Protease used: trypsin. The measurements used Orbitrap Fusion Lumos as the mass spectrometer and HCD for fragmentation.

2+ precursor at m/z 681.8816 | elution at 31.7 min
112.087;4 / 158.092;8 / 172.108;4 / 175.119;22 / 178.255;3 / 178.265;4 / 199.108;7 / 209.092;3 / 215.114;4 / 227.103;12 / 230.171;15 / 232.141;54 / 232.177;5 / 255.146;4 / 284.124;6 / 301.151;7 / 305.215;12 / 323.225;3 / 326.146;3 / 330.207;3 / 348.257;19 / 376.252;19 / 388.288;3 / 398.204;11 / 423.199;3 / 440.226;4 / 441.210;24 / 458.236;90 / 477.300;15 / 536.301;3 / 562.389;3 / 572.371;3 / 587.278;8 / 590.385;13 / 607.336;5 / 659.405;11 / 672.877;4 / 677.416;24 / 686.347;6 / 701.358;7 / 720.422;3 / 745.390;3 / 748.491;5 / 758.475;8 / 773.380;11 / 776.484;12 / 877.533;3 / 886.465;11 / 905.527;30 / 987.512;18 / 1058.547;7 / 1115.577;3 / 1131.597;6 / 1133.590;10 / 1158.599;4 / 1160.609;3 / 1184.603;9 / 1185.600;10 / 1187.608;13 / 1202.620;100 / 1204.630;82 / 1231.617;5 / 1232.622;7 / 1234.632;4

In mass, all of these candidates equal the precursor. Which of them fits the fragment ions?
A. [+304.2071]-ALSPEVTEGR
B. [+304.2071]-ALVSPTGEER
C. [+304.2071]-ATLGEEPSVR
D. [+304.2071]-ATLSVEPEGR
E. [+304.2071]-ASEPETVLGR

[+304.2071]-ATLSVEPEGR (D). Series b and y, matched ions: 4 for A, 3 for B, 7 for C, 14 for D and 4 for E.

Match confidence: 99%
Interpreted peaks:
112.09	imm(R-NH3)
158.09	y1-NH3
175.12	y1
199.11	EP-CO internal
209.09	EP-H2O internal
215.11	y2-NH3
227.10	EP internal
232.14	y2
284.12	PEG internal
305.22	tag ion
348.26	a1
376.25	b1
440.23	y4-H2O
441.21	y4-NH3
458.24	y4
477.30	b2
562.39	a3
572.37	b3-H2O
587.28	y5
590.39	b3
659.41	b4-H2O
672.88	parent-H2O²⁺
677.42	b4
686.35	y6
748.49	a5
758.48	b5-H2O
773.38	y7
776.48	b5
877.53	a6
886.47	y8
905.53	b6
987.51	y9